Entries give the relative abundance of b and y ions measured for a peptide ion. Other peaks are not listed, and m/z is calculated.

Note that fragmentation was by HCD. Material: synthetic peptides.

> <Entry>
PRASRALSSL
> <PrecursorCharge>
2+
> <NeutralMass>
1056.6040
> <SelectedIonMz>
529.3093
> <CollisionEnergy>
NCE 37
m/z | norm. int. | Annotation
--- | --- | ---
804.457 | 100 | y_8
219.134 | 35 | y_2
463.762 | 30 | b_9 2+
132.102 | 27 | y_1
254.161 | 22 | b_2
284.669 | 21 | b_5 2+
480.783 | 18 | y_9 2+
733.420 | 13 | y_7
402.732 | 9 | y_8 2+
420.246 | 8 | b_8 2+
376.730 | 7 | b_7 2+
412.230 | 7 | b_4
306.166 | 5 | y_3
320.188 | 4 | b_6 2+
646.388 | 4 | y_6

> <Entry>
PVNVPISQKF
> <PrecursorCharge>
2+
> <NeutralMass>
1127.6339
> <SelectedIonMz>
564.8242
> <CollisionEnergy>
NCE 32
m/z | norm. int. | Annotation
--- | --- | ---
311.171 | 100 | b_3
719.409 | 88 | y_6
197.128 | 37 | b_2
410.240 | 32 | b_4
932.520 | 25 | y_8
509.272 | 23 | y_4
294.181 | 21 | y_2
818.477 | 10 | y_7
1031.588 | 8 | y_9
166.086 | 7 | y_1
507.293 | 7 | b_5
422.240 | 5 | y_3
620.377 | 5 | b_6
622.356 | 4 | y_5
707.409 | 3 | b_7
835.467 | 3 | b_8
360.208 | 2 | y_6 2+

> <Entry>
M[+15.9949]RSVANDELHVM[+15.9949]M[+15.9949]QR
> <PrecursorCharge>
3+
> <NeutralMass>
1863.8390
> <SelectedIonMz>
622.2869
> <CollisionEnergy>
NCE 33
m/z | norm. int. | Annotation
--- | --- | ---
1032.478 | 100 | b_9
919.394 | 93 | b_8
585.272 | 71 | b_10 2+
417.191 | 61 | y_6 2+
696.317 | 57 | y_5
790.351 | 57 | b_7
597.248 | 46 | y_4
473.733 | 36 | y_7 2+
833.376 | 29 | y_6
175.119 | 25 | y_1
395.679 | 25 | b_7 2+
538.255 | 18 | y_8 2+
561.281 | 18 | b_5
634.806 | 18 | b_11 2+
450.213 | 14 | y_3
460.201 | 14 | b_8 2+
675.324 | 14 | b_6
708.324 | 14 | b_12 2+
303.178 | 11 | y_2
490.244 | 11 | b_4
781.359 | 4 | y_13 2+

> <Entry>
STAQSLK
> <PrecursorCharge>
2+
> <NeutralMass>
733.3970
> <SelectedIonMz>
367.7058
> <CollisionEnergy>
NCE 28
m/z | norm. int. | Annotation
--- | --- | ---
546.325 | 100 | y_5
189.087 | 21 | b_2
347.229 | 20 | y_3
475.287 | 16 | y_4
647.372 | 15 | y_6
147.113 | 12 | y_1
260.197 | 7 | y_2
324.190 | 4 | y_6 2+
273.666 | 1 | y_5 2+

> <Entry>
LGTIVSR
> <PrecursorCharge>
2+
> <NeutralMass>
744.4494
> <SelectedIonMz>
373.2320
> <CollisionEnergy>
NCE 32
m/z | norm. int. | Annotation
--- | --- | ---
632.373 | 100 | y_6
361.219 | 79 | y_3
175.119 | 48 | y_1
474.303 | 42 | y_4
575.351 | 34 | y_5
262.151 | 22 | y_2
171.113 | 17 | b_2
272.160 | 11 | b_3
237.655 | 1 | y_4 2+

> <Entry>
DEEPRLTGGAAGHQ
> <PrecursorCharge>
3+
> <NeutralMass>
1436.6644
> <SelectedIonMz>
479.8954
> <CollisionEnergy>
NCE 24
m/z | norm. int. | Annotation
--- | --- | ---
532.783 | 100 | y_11 2+
597.305 | 61 | y_12 2+
245.077 | 35 | b_2
147.076 | 8 | y_1
374.119 | 8 | b_3
412.194 | 8 | y_4
341.157 | 4 | y_3
421.206 | 3 | b_7 2+
483.231 | 3 | y_5
540.253 | 3 | y_6
242.119 | 2 | y_5 2+
299.141 | 2 | y_7 2+
484.257 | 2 | y_10 2+
740.357 | 2 | b_6
206.601 | 1 | y_4 2+
270.630 | 1 | y_6 2+
284.135 | 1 | y_2
349.664 | 1 | y_8 2+
478.228 | 1 | b_9 2+
661.826 | 1 | y_13 2+
698.322 | 1 | y_8
841.405 | 1 | b_7

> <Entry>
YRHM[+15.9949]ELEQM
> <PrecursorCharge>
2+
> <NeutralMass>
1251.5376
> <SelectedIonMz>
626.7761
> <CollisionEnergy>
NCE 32
m/z | norm. int. | Annotation
--- | --- | ---
367.158 | 100 | b_5 2+
975.435 | 79 | b_7
488.221 | 71 | b_7 2+
733.309 | 57 | b_5
423.700 | 52 | b_6 2+
552.251 | 44 | b_8 2+
846.393 | 35 | b_6
150.058 | 26 | y_1
320.172 | 25 | b_2
457.231 | 24 | b_3
278.117 | 22 | y_2
520.244 | 22 | y_4
604.266 | 17 | b_4
302.637 | 14 | b_4 2+
1103.494 | 9 | b_8
933.380 | 3 | y_7

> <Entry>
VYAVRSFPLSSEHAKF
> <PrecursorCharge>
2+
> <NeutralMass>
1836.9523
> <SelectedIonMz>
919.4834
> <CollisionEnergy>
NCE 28
m/z | norm. int. | Annotation
--- | --- | ---
836.944 | 100 | b_15 2+
737.378 | 56 | b_13 2+
772.896 | 54 | b_14 2+
1336.690 | 30 | b_12
823.446 | 15 | b_7
294.181 | 14 | y_2
502.277 | 12 | y_4
365.218 | 9 | y_3
1015.521 | 9 | y_9
1033.583 | 7 | b_9
1473.749 | 7 | b_13
1544.786 | 6 | b_14
1120.615 | 5 | b_10
334.176 | 4 | b_3
589.346 | 4 | b_5
805.384 | 4 | y_7
1207.647 | 4 | b_11
788.418 | 3 | y_14 2+
263.139 | 2 | b_2
631.320 | 2 | y_5
676.378 | 2 | b_6
718.352 | 2 | y_6
752.899 | 2 | y_13 2+
869.949 | 2 | y_15 2+
1162.589 | 2 | y_10
1249.621 | 2 | y_11
668.848 | 1 | b_12 2+

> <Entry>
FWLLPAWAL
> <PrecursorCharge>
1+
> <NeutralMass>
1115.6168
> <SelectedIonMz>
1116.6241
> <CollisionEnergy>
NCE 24
m/z | norm. int. | Annotation
--- | --- | ---
557.308 | 100 | y_5
914.492 | 23 | b_7
985.529 | 21 | b_8
447.239 | 20 | b_3
670.392 | 13 | y_6
560.323 | 9 | b_4
728.413 | 9 | b_6
334.155 | 5 | b_2
389.218 | 3 | y_3
783.476 | 3 | y_7
657.376 | 2 | b_5

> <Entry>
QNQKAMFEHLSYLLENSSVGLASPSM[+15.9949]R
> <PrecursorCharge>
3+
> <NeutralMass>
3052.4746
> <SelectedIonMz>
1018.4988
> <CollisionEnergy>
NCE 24
m/z | norm. int. | Annotation
--- | --- | ---
834.414 | 100 | y_8
593.271 | 73 | y_5
664.308 | 58 | y_6
506.239 | 57 | y_4
795.890 | 42 | b_13 2+
1020.514 | 37 | y_10
852.432 | 35 | b_14 2+
933.482 | 33 | y_9
1221.589 | 29 | y_12
1107.546 | 28 | y_11
1110.541 | 27 | b_19 2+
1350.632 | 25 | y_13
777.392 | 22 | y_7
916.954 | 21 | b_15 2+
1231.113 | 20 | b_22 2+
739.348 | 18 | b_12 2+
973.975 | 17 | b_16 2+
657.817 | 15 | b_11 2+
175.119 | 14 | y_1
1061.007 | 13 | b_18 2+
614.301 | 12 | b_10 2+
977.451 | 11 | b_8
557.759 | 9 | b_9 2+
1242.599 | 8 | y_22 2+
371.167 | 7 | b_3
1103.544 | 6 | y_20 2+
1114.510 | 6 | b_9
1314.626 | 6 | b_11
243.109 | 5 | b_2

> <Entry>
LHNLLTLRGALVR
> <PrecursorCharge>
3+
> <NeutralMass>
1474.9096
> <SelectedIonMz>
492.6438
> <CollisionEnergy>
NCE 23
m/z | norm. int. | Annotation
--- | --- | ---
613.391 | 100 | y_11 2+
251.150 | 41 | b_2
481.301 | 19 | b_8 2+
556.369 | 12 | y_10 2+
499.827 | 9 | y_9 2+
365.193 | 4 | b_3
443.285 | 4 | y_8 2+
681.920 | 4 | y_12 2+
478.277 | 3 | b_4
175.119 | 2 | y_1
515.330 | 1 | y_5

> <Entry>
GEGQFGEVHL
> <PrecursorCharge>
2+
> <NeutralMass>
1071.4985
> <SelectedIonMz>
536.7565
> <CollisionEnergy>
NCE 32
m/z | norm. int. | Annotation
--- | --- | ---
269.161 | 100 | y_2
701.362 | 88 | y_6
554.293 | 81 | y_5
187.071 | 74 | b_2
886.442 | 39 | y_8
368.229 | 28 | y_3
244.093 | 11 | b_3
497.272 | 9 | y_4
372.151 | 7 | b_4
519.220 | 6 | b_5
132.102 | 3 | y_1
351.184 | 3 | y_6 2+
829.420 | 3 | y_7

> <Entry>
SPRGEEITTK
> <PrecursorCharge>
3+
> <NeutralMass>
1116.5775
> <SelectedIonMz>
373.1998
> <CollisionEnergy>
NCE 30
m/z | norm. int. | Annotation
--- | --- | ---
656.300 | 100 | b_6
349.208 | 88 | y_3
515.780 | 75 | y_9 2+
147.113 | 49 | y_1
248.160 | 47 | y_2
527.257 | 36 | b_5
462.292 | 26 | y_4
175.108 | 13 | y_3 2+
591.335 | 13 | y_5
264.132 | 12 | b_5 2+
467.254 | 10 | y_8 2+
328.654 | 9 | b_6 2+